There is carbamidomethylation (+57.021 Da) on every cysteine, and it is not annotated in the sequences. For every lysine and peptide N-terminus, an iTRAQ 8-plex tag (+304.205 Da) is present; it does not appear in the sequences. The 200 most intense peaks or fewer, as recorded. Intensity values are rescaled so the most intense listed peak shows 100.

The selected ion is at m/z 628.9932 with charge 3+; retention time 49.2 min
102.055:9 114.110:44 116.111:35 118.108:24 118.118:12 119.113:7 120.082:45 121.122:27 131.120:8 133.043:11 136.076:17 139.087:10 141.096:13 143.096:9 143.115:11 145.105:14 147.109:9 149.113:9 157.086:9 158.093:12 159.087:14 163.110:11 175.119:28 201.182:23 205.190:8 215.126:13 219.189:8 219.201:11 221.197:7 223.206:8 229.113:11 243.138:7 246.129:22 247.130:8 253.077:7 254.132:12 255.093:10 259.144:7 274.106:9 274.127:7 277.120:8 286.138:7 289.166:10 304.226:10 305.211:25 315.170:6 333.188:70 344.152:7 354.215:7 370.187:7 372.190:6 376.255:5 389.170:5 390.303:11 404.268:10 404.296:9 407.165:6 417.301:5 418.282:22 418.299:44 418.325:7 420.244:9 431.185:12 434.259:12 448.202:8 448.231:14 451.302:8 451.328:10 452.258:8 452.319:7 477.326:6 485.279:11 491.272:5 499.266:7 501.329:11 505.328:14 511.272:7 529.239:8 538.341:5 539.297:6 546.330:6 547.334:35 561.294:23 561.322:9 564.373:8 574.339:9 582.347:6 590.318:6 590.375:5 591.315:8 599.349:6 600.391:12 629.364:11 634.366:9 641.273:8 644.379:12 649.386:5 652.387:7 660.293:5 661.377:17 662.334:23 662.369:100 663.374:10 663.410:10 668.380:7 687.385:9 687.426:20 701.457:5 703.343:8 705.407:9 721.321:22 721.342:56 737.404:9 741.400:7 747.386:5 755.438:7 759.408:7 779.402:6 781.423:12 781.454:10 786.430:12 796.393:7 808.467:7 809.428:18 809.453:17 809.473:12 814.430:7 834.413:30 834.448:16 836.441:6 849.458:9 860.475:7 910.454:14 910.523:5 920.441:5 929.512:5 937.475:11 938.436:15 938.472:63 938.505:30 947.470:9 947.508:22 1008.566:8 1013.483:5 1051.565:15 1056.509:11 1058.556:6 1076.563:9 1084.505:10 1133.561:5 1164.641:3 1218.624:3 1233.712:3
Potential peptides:
- LEDFELLCLDGTR: 99%
Molecular formula: C75[13C]7H133N20[15N]O27S | Monoisotopic mass: 1883.9606 Da | Bonds covered: 10 of 12 | Protein: Lactotransferrin (LTF, A0ABI7ZHK1) | Observed mass: 1883.958 Da | Residues the ladder does not order: L9-D10, G11-T12
Assigned peaks: y1 (175.119); y3 (333.188); y5 (561.294); y6 (721.321); y7 (834.413); y8 (947.508); b1 (418.299); b2 (547.334); b3 (662.369); b4 (809.428); b5 (938.472); b6 (1051.565); b7 (1164.641); y1-NH3 (158.093); y2-NH3 (259.144); y4-NH3 (431.185); a1 (390.303); a3 (634.366); DGT internal (274.106); LDG internal (286.138); Imm-E (102.055); Imm-C(cam) (133.043); intact tag (305.211); tag reporter (114.110); tag reporter (116.111); tag reporter (118.108); tag reporter (118.118); tag reporter (119.113); tag reporter (121.122); b3 isotope (663.374)

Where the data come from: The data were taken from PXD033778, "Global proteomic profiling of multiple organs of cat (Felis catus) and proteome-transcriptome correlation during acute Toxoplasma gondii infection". The biological material was derived from Felis catus. Recorded for this sample: time: 7 days post-infection. Digestion protease: trypsin. Run on TripleTOF 5600.